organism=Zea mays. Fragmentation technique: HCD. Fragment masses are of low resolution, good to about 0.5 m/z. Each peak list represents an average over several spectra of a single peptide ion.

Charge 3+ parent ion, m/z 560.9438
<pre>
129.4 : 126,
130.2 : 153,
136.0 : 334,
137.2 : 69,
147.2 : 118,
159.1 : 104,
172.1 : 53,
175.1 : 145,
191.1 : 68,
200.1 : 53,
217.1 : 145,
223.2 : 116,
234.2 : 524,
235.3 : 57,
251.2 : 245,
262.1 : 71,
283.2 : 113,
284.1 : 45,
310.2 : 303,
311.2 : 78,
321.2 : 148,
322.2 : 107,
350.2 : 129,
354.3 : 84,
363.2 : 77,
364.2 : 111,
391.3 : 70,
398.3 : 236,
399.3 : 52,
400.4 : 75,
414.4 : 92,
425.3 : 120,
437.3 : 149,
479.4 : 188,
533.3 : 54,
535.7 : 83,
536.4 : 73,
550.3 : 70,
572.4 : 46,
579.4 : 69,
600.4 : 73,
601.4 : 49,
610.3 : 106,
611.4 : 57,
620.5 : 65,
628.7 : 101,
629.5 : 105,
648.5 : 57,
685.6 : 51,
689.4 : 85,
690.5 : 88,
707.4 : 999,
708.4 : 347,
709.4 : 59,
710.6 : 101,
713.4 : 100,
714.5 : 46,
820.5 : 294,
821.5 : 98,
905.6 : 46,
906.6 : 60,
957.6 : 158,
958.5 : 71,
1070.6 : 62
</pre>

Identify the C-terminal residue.
It is lysine (K).

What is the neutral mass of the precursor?
The expression (m/z − 1.00728) × 3 evaluates to 1679.810 Da.

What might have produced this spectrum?
NFYWLHLPGQDYK (99%)

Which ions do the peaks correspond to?
130.2 is y1-NH3; 136.0 is immonium Y; 147.2 is y1; 159.1 is immonium W; 234.2 is a2; 262.1 is b2; 310.2 is y2; 354.3 is y6++; 425.3 is y3 or b3; 479.4 is y8++; 610.3 is y5; 611.4 is b4; 628.7 is y10++ or b10++; 689.4 is y6-H2O; 707.4 is y6; 708.4 is y6 M+1; 710.6 is y11++; 820.5 is y7; 821.5 is y7 M+1; 957.6 is y8; 958.5 is y8 M+1; 1070.6 is y9